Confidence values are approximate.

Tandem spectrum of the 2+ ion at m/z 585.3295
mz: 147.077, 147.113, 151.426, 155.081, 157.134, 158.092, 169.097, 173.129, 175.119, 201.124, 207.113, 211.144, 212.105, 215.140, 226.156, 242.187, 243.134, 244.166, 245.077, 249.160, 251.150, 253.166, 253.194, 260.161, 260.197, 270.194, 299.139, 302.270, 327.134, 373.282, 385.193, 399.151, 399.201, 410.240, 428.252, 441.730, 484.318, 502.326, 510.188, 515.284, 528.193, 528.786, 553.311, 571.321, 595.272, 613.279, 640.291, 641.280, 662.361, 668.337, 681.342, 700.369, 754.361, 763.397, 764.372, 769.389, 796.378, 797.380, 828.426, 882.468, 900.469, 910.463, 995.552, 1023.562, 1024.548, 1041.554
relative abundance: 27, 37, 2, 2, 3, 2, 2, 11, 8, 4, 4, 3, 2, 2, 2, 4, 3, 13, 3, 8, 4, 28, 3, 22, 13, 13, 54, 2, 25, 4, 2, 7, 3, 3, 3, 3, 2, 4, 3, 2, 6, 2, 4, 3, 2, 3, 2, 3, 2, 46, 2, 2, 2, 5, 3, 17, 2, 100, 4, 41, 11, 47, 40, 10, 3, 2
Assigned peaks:
- 147.113: y1
- 260.197: y2
- 373.282: y3
- 502.326: y4
- 900.469: y8
- 528.786: y9^2
- 270.194: b2
- 553.311: b5
- 668.337: b6
- 797.380: b7
- 910.463: b8
- 242.187: y2-18
- 484.318: y4-18
- 882.468: y8-18
- 441.730: y8-18^2
- 253.166: b2-17
- 769.389: a7
- 155.081: int(PG)
- 215.140: int(EL-28)
- 243.134: int(EL)
- 245.077: int(ED)
- 399.151: int(PGED)
- 528.193: int(PGEDE)
- 641.280: int(PGEDEL)
Rank 1: IRPGEDELLK
Posterior probability: 99%
Other possibilities: none in contention
Modifications: none
Precursor error: -0.6 ppm
Share of listed intensity explained: 57%
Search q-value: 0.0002
Species: Homo sapiens
Precursor neutral mass: 1168.644 Da
Stretches of unproven order: P3-E5

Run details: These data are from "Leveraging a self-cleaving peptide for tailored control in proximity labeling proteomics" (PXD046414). Sample origin: Homo sapiens. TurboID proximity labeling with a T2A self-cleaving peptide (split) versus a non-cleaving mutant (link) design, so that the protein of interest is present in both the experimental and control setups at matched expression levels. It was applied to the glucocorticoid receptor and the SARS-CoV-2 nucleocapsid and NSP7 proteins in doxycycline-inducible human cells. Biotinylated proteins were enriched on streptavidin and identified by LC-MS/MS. Experimental condition: material: cells; extract: streptavidin pull-down of biotinylated proteins. Protease for the digest: trypsin. Spectra from Q Exactive HF. Fragment peaks have been charge-reduced to 1+ wherever their charge could be determined.